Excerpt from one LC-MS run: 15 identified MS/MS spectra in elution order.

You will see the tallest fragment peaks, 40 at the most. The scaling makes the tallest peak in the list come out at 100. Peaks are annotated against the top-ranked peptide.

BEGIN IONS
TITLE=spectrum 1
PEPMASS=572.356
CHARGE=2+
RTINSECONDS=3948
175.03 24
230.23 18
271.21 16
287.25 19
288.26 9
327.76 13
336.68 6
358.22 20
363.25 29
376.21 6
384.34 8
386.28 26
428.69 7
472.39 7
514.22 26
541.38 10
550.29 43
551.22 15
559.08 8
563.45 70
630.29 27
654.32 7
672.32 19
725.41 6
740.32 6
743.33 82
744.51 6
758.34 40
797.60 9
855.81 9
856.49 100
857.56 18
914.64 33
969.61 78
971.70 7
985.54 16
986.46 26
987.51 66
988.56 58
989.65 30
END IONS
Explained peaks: 175.03 (y1 +R), 472.39 (y4 +AIL), 630.29 (y6 +GT), 758.34 (y7 +Q), 386.28 (b2 +[TMT6plex]-GV), 514.22 (b3 +Q), 672.32 (b5 +GT), 743.33 (b6 +A), 856.49 (b7 +I), 969.61 (b8 +L), 271.21 (y2-NH3), 384.34 (y3-NH3), 740.32 (y7-H2O), 654.32 (b5-H2O), 725.41 (b6-H2O), 358.22 (a2), 287.25 (b1 or y5 2+), 563.45 (precursor-H2O 2+), 744.51 (b6 iso1)
First choice: [TMT6plex]-GVQGTAILR (firm)

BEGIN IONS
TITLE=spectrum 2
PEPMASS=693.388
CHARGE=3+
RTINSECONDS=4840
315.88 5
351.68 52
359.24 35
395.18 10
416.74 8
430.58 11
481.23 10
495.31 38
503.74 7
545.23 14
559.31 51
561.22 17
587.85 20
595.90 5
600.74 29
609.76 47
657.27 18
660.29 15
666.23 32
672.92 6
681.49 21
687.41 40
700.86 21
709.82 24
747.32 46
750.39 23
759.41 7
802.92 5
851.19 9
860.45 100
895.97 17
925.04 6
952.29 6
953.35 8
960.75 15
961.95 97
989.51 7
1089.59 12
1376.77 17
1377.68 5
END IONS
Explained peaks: 359.24 (y3 +ALR), 561.22 (y5 +SD), 660.29 (y6 +V), 747.32 (y7 +S), 481.23 (y9 2+ +TL), 1089.59 (y10 +Q), 545.23 (y10 2+), 1376.77 (y13 +SAE), 351.68 (b2 2+ +[TMT6plex]-K[TMT6plex]D), 395.18 (b3 2+ +S), 989.51 (b5 +AE), 495.31 (b5 2+), 666.23 (b8 2+ +QTL), 709.82 (b9 2+ +S), 759.41 (b10 2+ +V), 802.92 (b11 2+ +S), 895.97 (b13 2+ +DA), 952.29 (b14 2+ +L), 657.27 (b8-H2O 2+), 700.86 (b9-H2O 2+), 750.39 (b10-H2O 2+), 430.58 (y8 2+ or b4 2+), 559.31 (a1 or b6 2+), 600.74 (b7-H2O 2+ or y11-H2O 2+), 609.76 (y11 2+ or b7 2+), 687.41 (precursor-H2O 3+), 1377.68 (y13 iso1)
First choice: [TMT6plex]-K[TMT6plex]DSAEQTLSVSDALR (firm)

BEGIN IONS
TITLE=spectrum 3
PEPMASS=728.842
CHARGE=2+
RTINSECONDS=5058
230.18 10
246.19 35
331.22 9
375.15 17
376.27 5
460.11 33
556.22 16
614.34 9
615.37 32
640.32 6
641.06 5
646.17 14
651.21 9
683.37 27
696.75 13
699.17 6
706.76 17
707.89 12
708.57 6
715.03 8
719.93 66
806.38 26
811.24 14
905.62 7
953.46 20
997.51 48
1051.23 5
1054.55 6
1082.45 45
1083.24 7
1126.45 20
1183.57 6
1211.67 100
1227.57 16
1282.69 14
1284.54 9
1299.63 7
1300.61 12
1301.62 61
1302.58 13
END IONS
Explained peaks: 246.19 (y2 +AR), 375.15 (y3 +E), 651.21 (y5 +FE), 811.24 (y6 +C[Carbamidomethyl]), 997.51 (y7 +W), 1126.45 (y8 +E), 331.22 (b1 +[TMT6plex]-T), 460.11 (b2 +E), 646.17 (b3 +W), 806.38 (b4 +C[Carbamidomethyl]), 953.46 (b5 +F), 1082.45 (b6 +E), 1211.67 (b7 +E), 1282.69 (b8 +A), 1054.55 (a6), 1183.57 (a7), 719.93 (precursor-H2O 2+), 376.27 (y3 iso1)
First choice: [TMT6plex]-TEWC[Carbamidomethyl]FEEAR (firm)

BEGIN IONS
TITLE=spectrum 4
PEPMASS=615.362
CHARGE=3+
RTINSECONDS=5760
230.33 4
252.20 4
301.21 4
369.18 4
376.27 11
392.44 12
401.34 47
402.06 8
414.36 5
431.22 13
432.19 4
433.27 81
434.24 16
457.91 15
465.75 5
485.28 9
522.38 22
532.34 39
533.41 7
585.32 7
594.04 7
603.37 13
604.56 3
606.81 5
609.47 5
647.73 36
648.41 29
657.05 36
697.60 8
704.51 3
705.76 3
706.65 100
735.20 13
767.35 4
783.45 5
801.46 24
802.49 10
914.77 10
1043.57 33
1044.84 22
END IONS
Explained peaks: 376.27 (y1 +K[TMT6plex]), 433.27 (y2 +G), 532.34 (y3 +V), 603.37 (y4 +A), 704.51 (y5 +T), 801.46 (y6 +P), 401.34 (y6 2+), 465.75 (y7 2+ +E), 301.21 (b1 +[TMT6plex]-A), 414.36 (b2 +I), 485.28 (b3 +A), 767.35 (b6 +QPG), 457.91 (b7 2+ +F), 1043.57 (b8 +E), 522.38 (b8 2+), 657.05 (b11 2+ +PTA), 706.65 (b12 2+ +V), 735.20 (b13 2+ +G), 783.45 (y6-H2O), 647.73 (b11-H2O 2+), 697.60 (b12-H2O 2+), 609.47 (precursor-H2O 3+), 434.24 (y2 iso1), 533.41 (y3 iso1), 604.56 (y4 iso1), 802.49 (y6 iso1)
First choice: [TMT6plex]-AIAQPGFEPTAVGK[TMT6plex] (firm)

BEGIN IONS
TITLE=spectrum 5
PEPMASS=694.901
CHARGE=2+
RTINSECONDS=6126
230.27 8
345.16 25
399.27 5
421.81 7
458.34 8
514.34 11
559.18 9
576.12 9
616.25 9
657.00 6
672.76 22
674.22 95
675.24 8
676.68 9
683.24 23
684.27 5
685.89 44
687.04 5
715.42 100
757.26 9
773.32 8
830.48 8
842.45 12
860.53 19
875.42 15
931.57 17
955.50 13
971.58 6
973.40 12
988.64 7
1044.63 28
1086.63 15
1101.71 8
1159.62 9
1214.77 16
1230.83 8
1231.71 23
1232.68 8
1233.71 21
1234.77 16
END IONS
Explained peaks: 616.25 (y5), 715.42 (y6 +V), 830.48 (y7 +D), 931.57 (y8 +T), 1044.63 (y9 +I), 345.16 (b1 +[TMT6plex]-D), 458.34 (b2 +I), 559.18 (b3 +T), 674.22 (b4 +D), 773.32 (b5 +V), 860.53 (b6 +S), 973.40 (b7 +I), 1086.63 (b8 +L), 1214.77 (b9 +Q), 399.27 (y3-NH3), 842.45 (b6-H2O), 955.50 (b7-H2O), 685.89 (precursor-H2O 2+), 675.24 (b4 iso1)
First choice: [TMT6plex]-DITDVSILQR (firm)

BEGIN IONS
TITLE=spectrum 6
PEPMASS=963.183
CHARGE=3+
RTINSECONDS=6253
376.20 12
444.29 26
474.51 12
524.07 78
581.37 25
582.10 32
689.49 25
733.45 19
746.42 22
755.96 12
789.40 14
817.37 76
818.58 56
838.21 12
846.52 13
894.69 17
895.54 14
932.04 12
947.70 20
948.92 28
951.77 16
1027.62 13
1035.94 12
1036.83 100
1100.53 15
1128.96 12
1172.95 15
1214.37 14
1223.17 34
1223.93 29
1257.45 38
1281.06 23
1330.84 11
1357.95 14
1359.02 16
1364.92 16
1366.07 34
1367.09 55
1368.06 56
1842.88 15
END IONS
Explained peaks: 376.20 (y1 +K[TMT6plex]), 733.45 (y2 +K[TMT6plex]), 846.52 (y3 +L), 947.70 (y4 +T), 474.51 (y4 2+), 524.07 (y5 2+ +V), 581.37 (y6 2+ +D), 755.96 (y9 2+ +FSD), 894.69 (y11 2+ +NY), 1035.94 (y14 2+ +PGE), 1128.96 (y17 2+ +GGA), 444.29 (b2 +[TMT6plex]-VD), 746.42 (b6), 817.37 (b7 +A), 1100.53 (b10 +PGE), 789.40 (a7), 689.49 (b12 2+ or b5)
First choice: [TMT6plex]-VDTSGGAPGENYFSDDVTLK[TMT6plex]K[TMT6plex] (firm)

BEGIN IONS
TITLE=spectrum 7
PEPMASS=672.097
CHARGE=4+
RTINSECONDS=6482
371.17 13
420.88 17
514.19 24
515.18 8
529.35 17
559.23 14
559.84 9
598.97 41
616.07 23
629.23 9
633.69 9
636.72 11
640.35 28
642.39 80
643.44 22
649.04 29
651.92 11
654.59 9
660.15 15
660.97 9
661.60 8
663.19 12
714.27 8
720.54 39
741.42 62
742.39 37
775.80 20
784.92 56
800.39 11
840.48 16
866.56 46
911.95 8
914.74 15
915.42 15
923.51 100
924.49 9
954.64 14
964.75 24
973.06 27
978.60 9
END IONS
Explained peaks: 640.35 (y10 2+), 720.54 (y11 2+ +C[Carbamidomethyl]), 784.92 (y12 2+ +E), 866.56 (y13 2+ +Y), 923.51 (y14 2+ +N), 973.06 (y15 2+ +V), 529.35 (b3 +[TMT6plex]-SLV), 642.39 (b4 +L), 741.42 (b5 +V), 840.48 (b6 +V), 954.64 (b7 +N), 800.39 (b12-H2O 2+ or y6-H2O), 643.44 (b4 iso1), 742.39 (b5 iso1)
First choice: [TMT6plex]-SLVLVVNYEC[Carbamidomethyl]PNHLEDYVHR (good)

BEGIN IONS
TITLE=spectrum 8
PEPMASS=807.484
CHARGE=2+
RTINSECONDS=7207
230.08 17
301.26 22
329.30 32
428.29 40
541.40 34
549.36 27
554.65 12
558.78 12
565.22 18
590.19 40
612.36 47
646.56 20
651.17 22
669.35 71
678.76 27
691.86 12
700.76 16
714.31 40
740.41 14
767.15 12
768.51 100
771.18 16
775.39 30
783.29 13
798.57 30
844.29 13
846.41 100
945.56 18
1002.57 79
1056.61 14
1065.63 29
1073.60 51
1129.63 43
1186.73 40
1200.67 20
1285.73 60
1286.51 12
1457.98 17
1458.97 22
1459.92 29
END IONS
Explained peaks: 549.36 (y4), 846.41 (y7 +PAE), 945.56 (y8 +V), 1002.57 (y9 +G), 1073.60 (y10 +A), 1186.73 (y11 +L), 1285.73 (y12 +V), 329.30 (b1 +[TMT6plex]-V), 428.29 (b2 +V), 541.40 (b3 +L), 612.36 (b4 +A), 669.35 (b5 +G), 768.51 (b6 +V), 1065.63 (b9 +PAE), 1056.61 (y10-NH3), 301.26 (a1), 798.57 (precursor-H2O 2+)
First choice: [TMT6plex]-VVLAGVPAEFVQR (firm)

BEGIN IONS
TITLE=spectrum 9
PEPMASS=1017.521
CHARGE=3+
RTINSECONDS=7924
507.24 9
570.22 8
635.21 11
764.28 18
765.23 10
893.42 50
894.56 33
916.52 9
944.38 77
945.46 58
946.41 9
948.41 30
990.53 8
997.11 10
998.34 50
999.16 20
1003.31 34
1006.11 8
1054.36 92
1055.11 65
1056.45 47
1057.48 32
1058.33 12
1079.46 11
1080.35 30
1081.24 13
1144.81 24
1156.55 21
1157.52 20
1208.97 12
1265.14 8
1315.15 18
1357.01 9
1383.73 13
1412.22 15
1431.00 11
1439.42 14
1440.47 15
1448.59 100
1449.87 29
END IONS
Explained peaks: 944.38 (y8), 1156.55 (y10 +PD), 998.34 (y17 2+), 1079.46 (y18 2+ +Y), 1208.97 (y20 2+ +EE), 507.24 (b3 +[TMT6plex]-GGY), 635.21 (b4 +Q), 764.28 (b5 +E), 893.42 (b6 +E), 1056.45 (b7 +Y), 948.41 (b14 2+), 1054.36 (b16 2+ +PD), 1315.15 (b21 2+), 765.23 (b5 iso1), 894.56 (b6 iso1), 945.46 (y8 iso1), 1057.48 (b7 iso1)
First choice: [TMT6plex]-GGYQEEYPPLYVLRPDGSTLYTFR (good)

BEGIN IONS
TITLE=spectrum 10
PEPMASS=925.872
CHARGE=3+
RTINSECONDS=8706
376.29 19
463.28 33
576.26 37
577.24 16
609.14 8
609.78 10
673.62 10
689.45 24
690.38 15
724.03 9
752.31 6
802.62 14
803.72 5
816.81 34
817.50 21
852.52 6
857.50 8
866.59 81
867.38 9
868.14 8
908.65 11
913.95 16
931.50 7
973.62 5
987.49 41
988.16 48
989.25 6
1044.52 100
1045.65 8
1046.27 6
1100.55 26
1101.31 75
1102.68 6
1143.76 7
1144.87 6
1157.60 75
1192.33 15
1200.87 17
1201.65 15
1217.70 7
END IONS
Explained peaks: 376.29 (y1 +K[TMT6plex]), 463.28 (y2 +S), 576.26 (y3 +L), 689.45 (y4 +L), 802.62 (y5 +L), 931.50 (y6 +E), 1044.52 (y7 +I), 1143.76 (y8 +V), 973.62 (b5), 1102.68 (b6 +E), 1217.70 (b7 +D), 609.78 (b7 2+), 673.62 (b8 2+ +Q), 724.03 (b9 2+ +T), 752.31 (b10 2+ +G), 816.81 (b11 2+ +E), 866.59 (b12 2+ +V), 987.49 (b14 2+ +IE), 1100.55 (b16 2+ +LL), 1157.60 (b17 2+ +L), 1200.87 (b18 2+ +S), 857.50 (b12-H2O 2+), 913.95 (b13-H2O 2+), 577.24 (y3 iso1), 803.72 (y5 iso1), 1045.65 (y7 iso1), 1144.87 (y8 iso1)
First choice: [TMT6plex]-K[TMT6plex]GELSEDQTGEVIELLLSK[TMT6plex] (firm)

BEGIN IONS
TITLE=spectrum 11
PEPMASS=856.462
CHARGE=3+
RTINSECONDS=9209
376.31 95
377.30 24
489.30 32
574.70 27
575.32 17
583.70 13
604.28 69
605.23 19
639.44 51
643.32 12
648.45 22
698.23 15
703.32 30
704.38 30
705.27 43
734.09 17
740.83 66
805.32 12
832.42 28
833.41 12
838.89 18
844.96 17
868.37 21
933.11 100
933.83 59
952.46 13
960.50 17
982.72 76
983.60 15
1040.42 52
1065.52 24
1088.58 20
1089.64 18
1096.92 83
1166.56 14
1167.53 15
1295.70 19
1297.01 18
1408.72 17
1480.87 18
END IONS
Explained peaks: 376.31 (y1 +K[TMT6plex]), 489.30 (y2 +L), 604.28 (y3 +D), 703.32 (y4 +V), 832.42 (y5 +E), 960.50 (y6 +Q), 1088.58 (y7 +Q), 805.32 (b5), 952.46 (b6 +M[Oxidation]), 1065.52 (b7 +L), 1166.56 (b8 +T), 1295.70 (b9 +E), 648.45 (b9 2+), 1408.72 (b10 +L), 705.27 (b10 2+), 740.83 (b11 2+ +A), 868.37 (b13 2+ +QQ), 933.11 (b14 2+ +E), 982.72 (b15 2+ +V), 1040.42 (b16 2+ +D), 1096.92 (b17 2+ +L), 639.44 (b9-H2O 2+), 833.41 (y5 iso1)
First choice: [TMT6plex]-FLDEAM[Oxidation]LTELAQQEVDLK[TMT6plex] (firm)

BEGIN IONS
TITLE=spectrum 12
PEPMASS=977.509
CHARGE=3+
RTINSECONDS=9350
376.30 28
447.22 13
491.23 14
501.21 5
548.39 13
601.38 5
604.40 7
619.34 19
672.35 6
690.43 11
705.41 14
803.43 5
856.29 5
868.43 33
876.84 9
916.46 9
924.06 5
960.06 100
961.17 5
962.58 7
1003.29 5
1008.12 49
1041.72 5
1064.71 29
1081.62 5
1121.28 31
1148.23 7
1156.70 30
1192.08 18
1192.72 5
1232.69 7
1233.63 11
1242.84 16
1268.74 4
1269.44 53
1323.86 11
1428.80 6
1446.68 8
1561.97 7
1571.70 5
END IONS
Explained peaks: 376.30 (y1 +K[TMT6plex]), 447.22 (y2 +A), 548.39 (y3 +T), 619.34 (y4 +A), 690.43 (y5 +A), 803.43 (y6 +L), 916.46 (y7 +I), 1571.70 (b12), 1008.12 (b16 2+), 1064.71 (b17 2+ +I), 1121.28 (b18 2+ +L), 1156.70 (b19 2+ +A), 1192.08 (b20 2+ +A), 1242.84 (b21 2+ +T), 601.38 (y4-H2O), 672.35 (y5-H2O), 705.41 (b4-NH3), 1233.63 (b21-H2O 2+), 1269.44 (b22-H2O 2+)
First choice: [TMT6plex]-MPTYADFDC[Carbamidomethyl]GLATENVILAATAK[TMT6plex] (good)

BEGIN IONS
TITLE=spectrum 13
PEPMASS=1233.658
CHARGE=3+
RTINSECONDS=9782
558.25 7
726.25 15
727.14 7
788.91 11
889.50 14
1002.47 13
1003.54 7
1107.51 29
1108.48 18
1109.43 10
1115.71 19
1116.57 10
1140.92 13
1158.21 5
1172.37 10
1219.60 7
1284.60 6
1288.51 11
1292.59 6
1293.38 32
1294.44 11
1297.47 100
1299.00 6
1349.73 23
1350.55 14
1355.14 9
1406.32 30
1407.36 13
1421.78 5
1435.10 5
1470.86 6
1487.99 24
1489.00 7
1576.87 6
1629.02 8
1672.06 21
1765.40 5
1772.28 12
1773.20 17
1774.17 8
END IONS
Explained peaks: 726.25 (y7), 889.50 (y8 +Y), 1002.47 (y9 +I), 1115.71 (y10 +L), 1470.86 (y13 +LLE), 1107.51 (b7), 1576.87 (b11), 788.91 (b11 2+), 1292.59 (b21 2+), 727.14 (y7 iso1), 1003.54 (y9 iso1), 1108.48 (b7 iso1), 1116.57 (y10 iso1)
First choice: [TMT6plex]-QSMQQC[Carbamidomethyl]DSLLRPLLGGQSLLELIYPAPTANR (good)

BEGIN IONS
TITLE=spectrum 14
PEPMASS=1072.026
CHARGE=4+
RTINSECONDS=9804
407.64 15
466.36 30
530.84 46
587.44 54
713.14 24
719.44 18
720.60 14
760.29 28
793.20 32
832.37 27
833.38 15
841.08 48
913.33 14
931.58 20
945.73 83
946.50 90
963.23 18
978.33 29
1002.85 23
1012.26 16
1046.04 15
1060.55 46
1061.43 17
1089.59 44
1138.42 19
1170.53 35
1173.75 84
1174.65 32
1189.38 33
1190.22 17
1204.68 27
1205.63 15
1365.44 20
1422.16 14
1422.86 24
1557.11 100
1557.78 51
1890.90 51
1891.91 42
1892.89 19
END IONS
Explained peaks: 978.33 (y8), 1138.42 (y9 +C[Carbamidomethyl]), 841.08 (y14 2+), 1890.90 (y16 +PL), 1002.85 (y17 2+ +I), 1046.04 (y18 2+ +S), 1365.44 (y25 2+), 1422.16 (y26 2+ +N), 719.44 (b5), 832.37 (b6 +L), 931.58 (b7 +V), 466.36 (b7 2+), 1060.55 (b8 +E), 530.84 (b8 2+), 1173.75 (b9 +L), 587.44 (b9 2+), 1012.26 (b18 2+), 1189.38 (b22-H2O 2+), 1557.11 (y29 2+ or b13), 833.38 (b6 iso1), 1061.43 (b8 iso1), 1174.65 (b9 iso1), 1891.91 (y16 iso1)
First choice: [TMT6plex]-AVSMTLVELPTANPAQAVTASIPLPNEAMC[Carbamidomethyl]PDDQSTC[Carbamidomethyl]R (good)

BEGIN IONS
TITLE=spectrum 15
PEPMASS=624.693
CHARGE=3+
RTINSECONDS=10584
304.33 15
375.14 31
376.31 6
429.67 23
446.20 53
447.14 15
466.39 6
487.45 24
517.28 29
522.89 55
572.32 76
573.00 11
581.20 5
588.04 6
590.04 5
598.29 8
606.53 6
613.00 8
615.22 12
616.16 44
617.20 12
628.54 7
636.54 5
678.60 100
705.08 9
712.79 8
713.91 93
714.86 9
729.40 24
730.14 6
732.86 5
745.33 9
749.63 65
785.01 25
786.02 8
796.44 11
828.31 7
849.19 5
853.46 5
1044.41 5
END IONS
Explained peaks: 375.14 (y3 +AER), 446.20 (y4 +A), 517.28 (y5 +A), 616.16 (y6 +V), 729.40 (y7 +L), 745.33 (b5), 487.45 (b7 2+ +LD), 1044.41 (b8 +A), 522.89 (b8 2+), 572.32 (b9 2+ +V), 678.60 (b11 2+ +LV), 713.91 (b12 2+ +A), 749.63 (b13 2+ +A), 785.01 (b14 2+ +A), 598.29 (y6-H2O), 712.79 (y14-H2O 2+), 705.08 (b12-H2O 2+), 376.31 (y3 iso1), 447.14 (y4 iso1), 617.20 (y6 iso1)
First choice: [TMT6plex]-SIESVLDAVLVAAAER (firm)

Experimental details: The sample was taken from Paratrimastix pyriformis. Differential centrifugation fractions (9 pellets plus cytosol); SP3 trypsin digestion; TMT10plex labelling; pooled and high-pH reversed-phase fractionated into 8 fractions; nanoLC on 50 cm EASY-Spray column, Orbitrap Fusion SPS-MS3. Sample details: material: cells; tmt channels: differential centrifugation subcellular fractions (LOPIT). Protease used: trypsin. These are CID spectra acquired on Orbitrap Fusion. Fragment tolerance: 0.5 m/z.